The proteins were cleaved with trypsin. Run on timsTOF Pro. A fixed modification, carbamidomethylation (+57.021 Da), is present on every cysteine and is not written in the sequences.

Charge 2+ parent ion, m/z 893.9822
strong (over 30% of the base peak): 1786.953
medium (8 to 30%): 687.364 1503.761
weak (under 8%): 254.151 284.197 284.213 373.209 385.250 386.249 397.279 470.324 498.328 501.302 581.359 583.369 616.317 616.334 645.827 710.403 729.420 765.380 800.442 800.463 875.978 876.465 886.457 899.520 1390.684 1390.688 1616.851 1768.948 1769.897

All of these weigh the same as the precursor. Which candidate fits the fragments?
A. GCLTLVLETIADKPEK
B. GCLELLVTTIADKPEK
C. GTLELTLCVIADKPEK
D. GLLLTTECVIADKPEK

The peptide is GLLLTTECVIADKPEK (D). Matched b and y ion counts: 6 for A, 6 for B, 6 for C and 12 for D.

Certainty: almost certain, 99%
Peak assignments: 1786.953 (prec), 1503.761 (y13), 687.364 (y6), 1616.851 (y14), 284.197 (b3), 501.302 (y4), 373.209 (y3), 899.520 (y8), 800.442 (y7), 498.328 (b5), 710.403 (b7-18), 397.279 (b4), 581.359 (b6-18), 616.334 (y5), 1390.688 (y12)